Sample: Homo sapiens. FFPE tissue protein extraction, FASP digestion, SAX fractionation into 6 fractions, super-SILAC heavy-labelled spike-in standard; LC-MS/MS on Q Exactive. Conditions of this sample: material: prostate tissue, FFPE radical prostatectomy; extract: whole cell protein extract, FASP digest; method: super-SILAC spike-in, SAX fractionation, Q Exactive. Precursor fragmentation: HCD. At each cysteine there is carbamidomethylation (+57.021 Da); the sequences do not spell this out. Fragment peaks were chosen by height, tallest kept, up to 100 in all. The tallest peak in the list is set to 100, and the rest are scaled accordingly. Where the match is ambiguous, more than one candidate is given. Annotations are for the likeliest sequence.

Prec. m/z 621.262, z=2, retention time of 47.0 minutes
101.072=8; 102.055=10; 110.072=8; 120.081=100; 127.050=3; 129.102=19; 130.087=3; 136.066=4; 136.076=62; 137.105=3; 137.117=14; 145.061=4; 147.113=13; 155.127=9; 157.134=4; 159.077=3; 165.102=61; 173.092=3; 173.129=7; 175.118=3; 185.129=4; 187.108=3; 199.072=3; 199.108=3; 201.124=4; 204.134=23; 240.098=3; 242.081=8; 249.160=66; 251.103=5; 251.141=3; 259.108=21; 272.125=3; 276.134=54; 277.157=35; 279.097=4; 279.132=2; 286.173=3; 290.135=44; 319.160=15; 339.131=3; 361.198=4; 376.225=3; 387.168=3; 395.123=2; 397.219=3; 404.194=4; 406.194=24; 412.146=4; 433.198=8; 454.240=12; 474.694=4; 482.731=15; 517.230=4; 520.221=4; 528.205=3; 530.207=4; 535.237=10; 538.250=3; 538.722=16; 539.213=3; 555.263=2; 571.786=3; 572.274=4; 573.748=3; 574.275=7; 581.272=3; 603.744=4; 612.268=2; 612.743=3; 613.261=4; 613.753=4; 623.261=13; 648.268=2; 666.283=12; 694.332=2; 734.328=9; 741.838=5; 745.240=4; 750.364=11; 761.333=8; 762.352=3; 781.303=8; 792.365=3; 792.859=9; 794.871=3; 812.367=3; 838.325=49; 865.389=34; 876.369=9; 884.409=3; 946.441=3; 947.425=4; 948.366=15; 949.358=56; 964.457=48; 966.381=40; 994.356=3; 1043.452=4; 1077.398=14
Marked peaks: immonium F (120.081) | y9-NH3 (949.358) | b2 (276.134) | y8 (838.325) | y9 (966.381) | y4 (406.194) | y2 (204.134) | b2-NH3 (259.108) | y1-H2O (129.102) | y10-H2O 2+ (538.722) | y3 (319.160) | y9-H2O (948.366) | b10-H2O (1077.398) | y1 (147.113) | y6 (666.283) | immonium E (102.055) | y5 (535.237) | y7 (781.303) | immonium Q (101.072) | b3 (404.194) | y9-H2O 2+ (474.694) | y5-H2O (517.230) | y1-NH3 (130.087) | y10-NH3 2+ (539.213) | p-NH3 2+ (612.743) | y2-NH3 (187.108) | b3-NH3 (387.168) | y6-H2O (648.268)
Best hit: FQQGDMESN[+0.9840]GK (confidence 0.99)
Modifications: deamidation on N9; Theoretical neutral mass: 1240.5030 Da; Matched intensity: 45%; Cleavages seen: 9 of 10; Taxon: Homo sapiens; Measured neutral mass: 1240.509 Da; Order not shown by the fragments: F1-Q2